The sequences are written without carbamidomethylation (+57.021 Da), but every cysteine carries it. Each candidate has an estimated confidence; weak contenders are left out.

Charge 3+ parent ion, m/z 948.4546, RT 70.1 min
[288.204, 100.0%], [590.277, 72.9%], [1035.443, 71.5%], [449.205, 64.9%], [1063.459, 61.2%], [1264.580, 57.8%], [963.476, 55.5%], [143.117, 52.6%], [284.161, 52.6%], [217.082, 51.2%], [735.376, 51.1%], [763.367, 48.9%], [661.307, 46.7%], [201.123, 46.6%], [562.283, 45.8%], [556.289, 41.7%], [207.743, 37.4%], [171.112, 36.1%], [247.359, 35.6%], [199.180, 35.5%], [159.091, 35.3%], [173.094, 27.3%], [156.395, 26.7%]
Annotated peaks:
* 590.28 = y6
* 661.31 = y7 +A
* 1063.46 = y11
* 171.11 = b2 +GI
* 449.21 = b4 +YD
* 562.28 = b5 +I
* 201.12 = y2-NH3
* 143.12 = a2
Best match: GIYDIIIASDEKSEVFGDETAGEGEAK, 0.60
Neutral mass: 2842.342 Da

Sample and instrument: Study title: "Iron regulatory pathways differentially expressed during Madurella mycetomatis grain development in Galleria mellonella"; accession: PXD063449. The analysed material came from Madurella mycetomatis. Experimental condition: strain: MM55; material: mycelia; treatment: iron limitation; time: 7 days; medium: iron-deplete yeast nitrogen base with glucose and glutamine, pH 6.5; extract: SDS lysate, FASP tryptic digest. The proteins had been digested by trypsin. The spectra come from Q Exactive, and fragmentation was by HCD.